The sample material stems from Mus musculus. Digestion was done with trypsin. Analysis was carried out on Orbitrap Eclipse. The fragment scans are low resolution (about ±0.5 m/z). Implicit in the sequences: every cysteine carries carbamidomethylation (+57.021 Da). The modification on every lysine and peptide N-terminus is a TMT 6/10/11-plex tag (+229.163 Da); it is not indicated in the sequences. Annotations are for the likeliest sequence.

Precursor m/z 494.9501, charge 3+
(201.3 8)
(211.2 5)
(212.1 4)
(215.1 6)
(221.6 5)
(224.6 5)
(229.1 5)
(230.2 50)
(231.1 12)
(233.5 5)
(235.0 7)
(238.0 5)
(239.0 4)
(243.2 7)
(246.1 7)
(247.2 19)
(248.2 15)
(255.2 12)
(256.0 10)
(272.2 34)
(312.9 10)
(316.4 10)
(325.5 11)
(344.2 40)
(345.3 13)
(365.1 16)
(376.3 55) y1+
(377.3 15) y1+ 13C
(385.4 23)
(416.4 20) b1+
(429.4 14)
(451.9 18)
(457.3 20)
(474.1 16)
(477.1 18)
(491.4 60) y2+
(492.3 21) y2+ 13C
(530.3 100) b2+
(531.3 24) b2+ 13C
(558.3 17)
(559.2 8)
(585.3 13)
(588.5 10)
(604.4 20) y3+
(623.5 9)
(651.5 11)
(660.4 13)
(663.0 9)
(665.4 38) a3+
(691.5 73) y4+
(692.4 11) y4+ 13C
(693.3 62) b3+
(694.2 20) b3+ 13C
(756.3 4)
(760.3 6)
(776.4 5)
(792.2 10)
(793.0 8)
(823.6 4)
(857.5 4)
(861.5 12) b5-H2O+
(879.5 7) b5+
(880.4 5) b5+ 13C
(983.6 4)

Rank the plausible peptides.
1. WNYVSLDK 99%

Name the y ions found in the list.
y1, y2, y3 and y4.